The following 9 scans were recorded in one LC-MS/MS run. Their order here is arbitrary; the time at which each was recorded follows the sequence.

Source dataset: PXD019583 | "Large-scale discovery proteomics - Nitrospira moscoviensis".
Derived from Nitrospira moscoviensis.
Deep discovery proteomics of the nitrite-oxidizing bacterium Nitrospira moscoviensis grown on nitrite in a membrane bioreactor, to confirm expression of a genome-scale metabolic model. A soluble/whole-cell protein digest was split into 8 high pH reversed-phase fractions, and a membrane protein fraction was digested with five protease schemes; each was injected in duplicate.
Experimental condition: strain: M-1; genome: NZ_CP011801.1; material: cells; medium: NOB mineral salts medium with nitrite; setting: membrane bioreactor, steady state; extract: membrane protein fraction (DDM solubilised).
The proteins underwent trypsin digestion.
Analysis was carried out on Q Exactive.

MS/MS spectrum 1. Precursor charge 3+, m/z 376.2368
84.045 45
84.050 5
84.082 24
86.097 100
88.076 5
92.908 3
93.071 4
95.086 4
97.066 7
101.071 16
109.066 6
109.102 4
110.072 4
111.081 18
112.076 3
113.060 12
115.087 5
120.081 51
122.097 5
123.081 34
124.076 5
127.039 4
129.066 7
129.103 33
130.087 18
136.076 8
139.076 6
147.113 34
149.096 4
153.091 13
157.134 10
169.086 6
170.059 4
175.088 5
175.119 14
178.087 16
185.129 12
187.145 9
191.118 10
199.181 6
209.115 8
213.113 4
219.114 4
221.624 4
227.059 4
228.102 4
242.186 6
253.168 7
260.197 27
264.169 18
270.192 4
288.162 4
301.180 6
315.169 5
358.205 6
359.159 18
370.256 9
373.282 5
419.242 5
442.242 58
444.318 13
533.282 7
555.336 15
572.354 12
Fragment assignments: imm. Q-17 84.045 | imm. K-17 84.082 | imm. L/I 86.097 | imm. Q 101.071 | y1-18 129.103 | y1-17 130.087 | y1 147.113 | y3^2 187.145 | b4-17^2 213.113 | b4^2 221.624 | y2-18 242.186 | b2-17 253.168 | y2 260.197 | b2 270.192 | y3 373.282 | b4 442.242 | y4 444.318
Possible sequences:
1) LRGDLQAILK 99%
tR = 19.7 min

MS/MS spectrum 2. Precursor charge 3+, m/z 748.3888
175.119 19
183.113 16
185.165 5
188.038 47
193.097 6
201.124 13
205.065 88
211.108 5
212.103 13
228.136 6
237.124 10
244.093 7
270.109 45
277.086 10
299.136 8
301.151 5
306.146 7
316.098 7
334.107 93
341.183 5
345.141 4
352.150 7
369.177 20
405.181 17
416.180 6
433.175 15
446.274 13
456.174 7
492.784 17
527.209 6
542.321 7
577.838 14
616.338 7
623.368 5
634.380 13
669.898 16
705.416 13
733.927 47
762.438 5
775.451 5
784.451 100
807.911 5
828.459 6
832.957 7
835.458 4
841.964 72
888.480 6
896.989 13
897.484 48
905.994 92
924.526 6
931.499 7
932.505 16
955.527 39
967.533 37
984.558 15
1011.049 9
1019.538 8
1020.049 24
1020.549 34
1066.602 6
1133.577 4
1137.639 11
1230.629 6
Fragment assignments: y1 175.119 | b2 205.065 | int VQ 228.136 | int QD 244.093 | b3-64 270.109 | int M(ox)E 277.086 | int TGAA 301.151 | b3-18 316.098 | b3 334.107 | int QDT 345.141 | b4-64 369.177 | a4 405.181 | b4 433.175 | y4 446.274 | y9^2 492.784 | y10^2 542.321 | y11^2 577.838 | y12^2 634.380 | y13^2 669.898 | y14^2 705.416 | y15^2 733.927 | y16-18^2 775.451 | y16^2 784.451 | y17-18^2 832.957 | y17^2 841.964 | y18-18^2 896.989 | y18-17^2 897.484 | y18^2 905.994 | y19^2 955.527 | y9-17 967.533 | y9 984.558 | y20-18^2 1011.049 | y20^2 1020.049 | y20^2 isotope 1020.549 | y10-17 1066.602 | y11-17 1137.639
Possible sequences:
1) GM(ox)EVQDTGAAIAVPVGRETLGR 99%
tR = 23.7 min

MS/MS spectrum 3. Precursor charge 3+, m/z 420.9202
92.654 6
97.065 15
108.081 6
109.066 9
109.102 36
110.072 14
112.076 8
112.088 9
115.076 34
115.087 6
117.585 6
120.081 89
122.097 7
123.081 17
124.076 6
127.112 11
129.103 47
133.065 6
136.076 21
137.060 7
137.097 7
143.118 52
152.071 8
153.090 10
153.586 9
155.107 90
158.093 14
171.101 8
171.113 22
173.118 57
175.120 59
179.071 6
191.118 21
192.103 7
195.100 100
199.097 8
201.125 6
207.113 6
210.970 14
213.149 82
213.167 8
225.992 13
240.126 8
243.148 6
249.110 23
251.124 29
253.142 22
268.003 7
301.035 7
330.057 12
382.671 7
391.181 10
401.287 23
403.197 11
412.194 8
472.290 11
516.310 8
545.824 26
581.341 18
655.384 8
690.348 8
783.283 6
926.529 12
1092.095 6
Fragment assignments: imm. R-17 112.088 | imm. F 120.081 | a2 143.118 | y1-17 158.093 | b2 171.113 | y1 175.120 | y3 401.287 | y8^2 472.290 | y4 516.310 | y9^2 545.824 | y10^2 581.341 | y5-17 655.384 | y8-17 926.529
Possible sequences:
1) VAFGTLRDIIR 99%
tR = 26.2 min

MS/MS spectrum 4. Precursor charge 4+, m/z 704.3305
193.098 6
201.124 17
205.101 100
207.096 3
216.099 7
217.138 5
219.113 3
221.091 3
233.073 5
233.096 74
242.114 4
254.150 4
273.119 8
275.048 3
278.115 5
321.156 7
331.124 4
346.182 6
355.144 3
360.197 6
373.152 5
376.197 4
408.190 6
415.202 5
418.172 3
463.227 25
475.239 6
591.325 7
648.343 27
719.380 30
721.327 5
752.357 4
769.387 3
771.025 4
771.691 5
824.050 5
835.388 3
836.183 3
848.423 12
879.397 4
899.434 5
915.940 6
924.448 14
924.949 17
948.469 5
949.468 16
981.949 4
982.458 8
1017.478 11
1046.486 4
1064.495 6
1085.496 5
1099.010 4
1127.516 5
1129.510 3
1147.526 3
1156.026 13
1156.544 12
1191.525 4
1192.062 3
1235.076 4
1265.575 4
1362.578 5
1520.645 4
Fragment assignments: int GY-28 193.098 | int IS 201.124 | a2 205.101 | int SAG 216.099 | int GY 221.091 | b2 233.096 | int SAGG 273.119 | int GGY 278.115 | int ESN 331.124 | b3 346.182 | y7^2 360.197 | y3 376.197 | b4-18 415.202 | y4 463.227 | y9^2 475.239 | y5 591.325 | y6 648.343 | y7 719.380 | y22^3 771.025 | y8 848.423 | y17-17^2 915.940 | y17^2 924.448 | y17^2 isotope 924.949 | y9 949.468 | y19^2 1017.478 | y10-18 1046.486 | y10 1064.495 | y20^2 1099.010 | y21^2 1127.516 | y22-17^2 1147.526 | y22^2 1156.026 | y24^2 1235.076 | y12 1265.575
Possible sequences:
1) TMISAGGYADTRPVESNDTEAGKSSNR 99%
tR = 16.5 min

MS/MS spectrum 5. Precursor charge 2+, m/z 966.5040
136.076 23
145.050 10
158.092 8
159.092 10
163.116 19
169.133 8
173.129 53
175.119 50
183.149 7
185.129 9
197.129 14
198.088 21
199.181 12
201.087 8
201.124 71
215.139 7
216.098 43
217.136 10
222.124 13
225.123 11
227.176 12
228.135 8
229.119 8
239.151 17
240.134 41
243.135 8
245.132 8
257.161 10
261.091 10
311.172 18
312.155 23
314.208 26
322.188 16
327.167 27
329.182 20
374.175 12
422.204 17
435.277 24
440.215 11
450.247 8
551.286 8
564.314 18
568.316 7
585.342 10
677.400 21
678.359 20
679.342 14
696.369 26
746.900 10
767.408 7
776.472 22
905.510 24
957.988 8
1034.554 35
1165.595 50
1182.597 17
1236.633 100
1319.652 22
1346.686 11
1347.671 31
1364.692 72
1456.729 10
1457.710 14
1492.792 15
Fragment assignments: y1-17 158.092 | int IS-28 173.129 | y1 175.119 | a2 197.129 | int SQ-18 198.088 | int IS 201.124 | int LE-28 215.139 | int SQ 216.098 | b2 225.123 | int EV 229.119 | int LE 243.135 | int QK 257.161 | int ME 261.091 | int ISQ-18 311.172 | b3 312.155 | y2 322.188 | int ISQ 329.182 | b4-18 422.204 | y3 435.277 | b4 440.215 | b5-17 551.286 | y4 564.314 | b5 568.316 | y5 677.400 | b6-18 678.359 | b6-17 679.342 | b6 696.369 | y12^2 746.900 | b7 767.408 | y6 776.472 | y7 905.510 | precursor-17^2 957.988 | y8 1034.554 | y9 1165.595 | y10 1236.633 | y11-18 1346.686 | y11-17 1347.671 | y11 1364.692 | y12 1492.792
Possible sequences:
1) (pyro)-QISQKQAMEEVLELFR 99%
tR = 39.9 min

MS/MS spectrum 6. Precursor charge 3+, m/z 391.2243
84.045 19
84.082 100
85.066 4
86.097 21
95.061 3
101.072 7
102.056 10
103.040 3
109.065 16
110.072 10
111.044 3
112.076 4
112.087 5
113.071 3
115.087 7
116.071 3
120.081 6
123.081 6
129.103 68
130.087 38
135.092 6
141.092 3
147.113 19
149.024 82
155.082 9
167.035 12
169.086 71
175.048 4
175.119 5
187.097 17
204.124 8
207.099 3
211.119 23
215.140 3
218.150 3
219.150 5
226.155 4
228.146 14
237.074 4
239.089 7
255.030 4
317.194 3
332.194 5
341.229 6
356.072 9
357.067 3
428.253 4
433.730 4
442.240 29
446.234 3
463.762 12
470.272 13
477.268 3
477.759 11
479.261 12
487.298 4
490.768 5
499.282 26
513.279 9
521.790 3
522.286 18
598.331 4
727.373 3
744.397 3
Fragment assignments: imm. E-18 84.045 | imm. K-17 84.082 | imm. L/I 86.097 | imm. Q 101.072 | imm. E 102.056 | imm. R-17 112.087 | y1-18 129.103 | y1-17 130.087 | y1 147.113 | b2-17 211.119 | y2 218.150 | b2 228.146 | b3 341.229 | b7-17^2 433.730 | b7^2 442.240 | b4 470.272 | b8^2 477.759 | b9^2 513.279 | b5 598.331 | b6 727.373
Possible sequences:
1) ARLEQERAAK 99%
tR = 3.5 min

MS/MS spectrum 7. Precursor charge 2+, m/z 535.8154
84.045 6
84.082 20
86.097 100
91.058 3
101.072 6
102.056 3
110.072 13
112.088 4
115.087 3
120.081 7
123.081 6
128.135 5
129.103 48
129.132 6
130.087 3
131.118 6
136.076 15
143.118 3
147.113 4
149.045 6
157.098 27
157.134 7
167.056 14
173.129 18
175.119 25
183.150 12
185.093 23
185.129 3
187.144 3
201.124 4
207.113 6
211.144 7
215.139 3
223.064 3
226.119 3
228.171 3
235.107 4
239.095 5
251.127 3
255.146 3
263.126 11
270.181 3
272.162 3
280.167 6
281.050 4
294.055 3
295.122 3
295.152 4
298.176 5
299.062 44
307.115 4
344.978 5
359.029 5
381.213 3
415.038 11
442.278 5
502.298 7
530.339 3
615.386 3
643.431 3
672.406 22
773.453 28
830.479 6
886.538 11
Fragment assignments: imm. E-18 84.045 | imm. L/I 86.097 | imm. E 102.056 | imm. R-17 112.088 | a2 157.098 | y1 175.119 | int PL-28 183.150 | b2 185.093 | int LT-28 187.144 | int PL 211.144 | int LT 215.139 | a3 270.181 | int LTG 272.162 | b3-18 280.167 | b3 298.176 | b4-18 381.213 | y4 502.298 | y5 615.386 | y6 672.406 | y7 773.453 | y8 886.538
Possible sequences:
1) SPLTGIVVER 99%
tR = 21.0 min

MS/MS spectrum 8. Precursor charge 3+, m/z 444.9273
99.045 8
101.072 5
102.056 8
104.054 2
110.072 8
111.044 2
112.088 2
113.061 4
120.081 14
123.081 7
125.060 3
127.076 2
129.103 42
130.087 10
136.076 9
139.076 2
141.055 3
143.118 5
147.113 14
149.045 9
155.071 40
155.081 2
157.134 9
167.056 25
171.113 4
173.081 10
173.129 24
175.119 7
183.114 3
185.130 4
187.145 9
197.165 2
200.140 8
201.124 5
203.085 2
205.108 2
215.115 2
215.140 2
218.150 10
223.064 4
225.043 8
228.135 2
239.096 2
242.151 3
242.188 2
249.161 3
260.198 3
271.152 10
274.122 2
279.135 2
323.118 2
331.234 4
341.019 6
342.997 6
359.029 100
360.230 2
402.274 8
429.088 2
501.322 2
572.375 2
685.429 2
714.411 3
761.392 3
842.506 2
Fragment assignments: imm. E 102.056 | imm. R-17 112.088 | imm. F 120.081 | y1-18 129.103 | y1-17 130.087 | y1 147.113 | a2 200.140 | y2-17 201.124 | y2 218.150 | b2 228.135 | y3 331.234 | y4 402.274 | y6 572.375 | b6 761.392
Possible sequences:
1) NLRFTEAVALAK 99%
tR = 21.7 min

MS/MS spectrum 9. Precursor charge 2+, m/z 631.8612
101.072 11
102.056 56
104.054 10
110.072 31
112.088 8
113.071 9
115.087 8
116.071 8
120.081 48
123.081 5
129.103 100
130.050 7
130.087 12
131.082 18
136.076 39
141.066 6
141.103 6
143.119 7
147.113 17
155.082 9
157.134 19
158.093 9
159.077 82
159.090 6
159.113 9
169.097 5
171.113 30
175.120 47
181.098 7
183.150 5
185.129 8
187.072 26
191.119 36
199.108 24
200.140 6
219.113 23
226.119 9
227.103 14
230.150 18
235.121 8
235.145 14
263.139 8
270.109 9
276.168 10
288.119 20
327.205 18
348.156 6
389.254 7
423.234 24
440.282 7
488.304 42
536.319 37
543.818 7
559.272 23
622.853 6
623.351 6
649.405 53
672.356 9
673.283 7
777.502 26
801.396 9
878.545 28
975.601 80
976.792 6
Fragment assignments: imm. E 102.056 | imm. R-17 112.088 | imm. F 120.081 | a2 131.082 | b2-18 141.066 | y1-17 158.093 | b2 159.077 | int PT-28 171.113 | y1 175.120 | int PT-18 181.098 | int GE 187.072 | int PT 199.108 | int EP 227.103 | int TK 230.150 | b3-18 270.109 | y2 276.168 | b3 288.119 | int PTK 327.205 | y6^2 389.254 | y3 423.234 | y8^2 488.304 | y4 536.319 | y9-18^2 543.818 | precursor-18^2 622.853 | precursor-17^2 623.351 | y5 649.405 | y6 777.502 | y7 878.545 | y8 975.601
Possible sequences:
1) TGEPTKLLFTR 99%
tR = 18.6 min